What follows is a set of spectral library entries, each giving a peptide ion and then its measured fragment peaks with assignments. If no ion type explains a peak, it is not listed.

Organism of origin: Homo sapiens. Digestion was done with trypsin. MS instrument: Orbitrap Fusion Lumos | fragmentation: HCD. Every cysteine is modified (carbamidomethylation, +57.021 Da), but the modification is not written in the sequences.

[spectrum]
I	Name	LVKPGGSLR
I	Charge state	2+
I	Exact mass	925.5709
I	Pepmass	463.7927
# Ion m/z|norm. int.|Ion
158.092|0.012|y1-NH3
173.128|0.016|int. SL-CO
175.119|0.071|y1
185.165|0.141|a2
201.123|0.015|int. SL
212.103|0.011|int. PGG
213.160|0.045|b2
226.155|0.012|int. KP
228.170|0.047|int. VK
288.203|0.011|y2
293.669|0.059|y6²⁺
299.136|0.032|int. PGGS
341.255|0.015|b3
349.204|0.024|y7-NH3²⁺
357.716|0.265|y7²⁺
407.251|0.014|y8²⁺
432.257|0.013|y4
489.278|0.071|y5
568.320|0.021|y6-H2O
569.305|0.045|y6-NH3
586.331|1.000|y6
714.425|0.143|y7
813.491|0.011|y8
Assignment confidence: 99%